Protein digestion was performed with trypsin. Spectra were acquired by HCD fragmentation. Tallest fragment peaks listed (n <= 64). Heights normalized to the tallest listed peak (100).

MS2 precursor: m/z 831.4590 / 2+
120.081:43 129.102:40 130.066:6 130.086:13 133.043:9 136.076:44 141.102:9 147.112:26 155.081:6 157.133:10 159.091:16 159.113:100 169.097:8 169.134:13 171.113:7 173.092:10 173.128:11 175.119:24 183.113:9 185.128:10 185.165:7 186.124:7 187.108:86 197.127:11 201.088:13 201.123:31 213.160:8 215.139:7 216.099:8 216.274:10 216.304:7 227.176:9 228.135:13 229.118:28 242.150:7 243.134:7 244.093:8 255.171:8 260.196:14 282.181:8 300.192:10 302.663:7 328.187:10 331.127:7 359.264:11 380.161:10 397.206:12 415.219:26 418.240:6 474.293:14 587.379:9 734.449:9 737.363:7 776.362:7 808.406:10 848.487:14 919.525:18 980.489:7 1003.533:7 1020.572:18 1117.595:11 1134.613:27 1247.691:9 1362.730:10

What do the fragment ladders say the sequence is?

The precursor is at m/z 831.4590, its charge is 2+, and its neutral mass is 1660.903 Da.

y ions read from the C-terminal end; the starting point is water plus a proton (19.018):
y1 147.112: +128.094 = K
y2 260.196: +113.084 = L/I
y3 359.264: +99.068 = V
y4 474.293: +115.029 = D
y5 587.379: +113.086 = L/I
y6 734.449: +147.070 = F
y7 848.487: +114.038 = N
y8 919.525: +71.038 = A
y9 1020.572: +101.047 = T
y10 1134.613: +114.041 = N
y11 1247.691: +113.078 = L/I
y12 1362.730: +115.039 = D
Between the last y ion and the whole peptide (MH+): 299.18 = a gap consistent with L/I + W

With a proton (1.007) as the starting point, the b ladder from the N-terminus reads:
b2 187.108: +186.101 = a gap consistent with S + V
b3 300.192: +113.084 = L/I
b4 415.219: +115.027 = D

These singly charged ions give only part of the sequence: [186.101 Da]LDLNTANFLDVLK. I and L are not distinguished.

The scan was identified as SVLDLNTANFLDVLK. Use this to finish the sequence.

186.101 = SV (calculated 186.100)
Whole peptide: calculated 1660.904 Da, measured 1660.903.

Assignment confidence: 99%
Ion assignments: 120.08 (imm F), 129.10 (y1-H2O+), 130.09 (y1-NH3+), 147.11 (y1+), 155.08 (int TA-H2O), 159.11 (a2+), 169.10 (b2-H2O+), 173.09 (int TA), 185.17 (int VL-CO), 187.11 (b2+), 201.12 (int LD-CO), 213.16 (int VL), 216.10 (int NT), 228.14 (int LN), 229.12 (int LD), 260.20 (y2+), 282.18 (b3-H2O+), 300.19 (b3+), 328.19 (int VLD), 359.26 (y3+), 397.21 (b4-H2O+), 415.22 (b4+), 474.29 (y4+), 587.38 (y5+), 734.45 (y6+), 848.49 (y7+), 919.53 (y8+), 1003.53 (y9-NH3+), 1020.57 (y9+), 1117.60 (y10-NH3+), 1134.61 (y10+), 1247.69 (y11+), 1362.73 (y12+)